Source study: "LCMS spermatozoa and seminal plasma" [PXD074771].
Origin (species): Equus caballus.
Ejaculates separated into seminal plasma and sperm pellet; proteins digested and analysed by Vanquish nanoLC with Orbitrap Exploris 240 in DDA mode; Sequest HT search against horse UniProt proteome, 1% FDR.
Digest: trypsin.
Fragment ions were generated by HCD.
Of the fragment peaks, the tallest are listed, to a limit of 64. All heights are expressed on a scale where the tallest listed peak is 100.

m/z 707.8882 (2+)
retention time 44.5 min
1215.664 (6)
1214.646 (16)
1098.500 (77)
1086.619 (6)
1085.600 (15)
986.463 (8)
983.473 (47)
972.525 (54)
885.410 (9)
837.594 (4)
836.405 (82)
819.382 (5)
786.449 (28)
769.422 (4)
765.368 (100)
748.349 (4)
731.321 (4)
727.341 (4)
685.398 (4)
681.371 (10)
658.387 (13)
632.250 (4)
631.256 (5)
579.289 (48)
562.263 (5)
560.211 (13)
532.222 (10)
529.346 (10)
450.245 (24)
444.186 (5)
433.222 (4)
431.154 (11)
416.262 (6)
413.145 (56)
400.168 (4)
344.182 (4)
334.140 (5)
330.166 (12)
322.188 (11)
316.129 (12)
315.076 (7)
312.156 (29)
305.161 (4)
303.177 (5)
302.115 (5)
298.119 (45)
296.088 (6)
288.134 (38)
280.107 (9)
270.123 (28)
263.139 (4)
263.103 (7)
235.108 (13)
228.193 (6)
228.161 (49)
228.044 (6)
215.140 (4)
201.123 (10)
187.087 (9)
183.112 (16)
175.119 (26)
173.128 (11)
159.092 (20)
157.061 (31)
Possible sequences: {"VTEIWQELLQR": 0.99}
Modified residues: none
Theoretical neutral mass: 1413.7616 Da
Cleavages seen: 9 of 10
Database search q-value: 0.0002
Observed mass: 1413.762 Da
Annotated peaks:
175.119: y1
303.177: y2
416.262: y3
529.346: y4
658.387: y5
786.449: y6
972.525: y7
1085.600: y8
1214.646: y9
201.123: b2
330.166: b3
769.422: y6-NH3
183.112: b2-H2O
312.156: b3-H2O
173.128: a2
344.182: internal TEI
444.186: internal WQE
159.092: imm W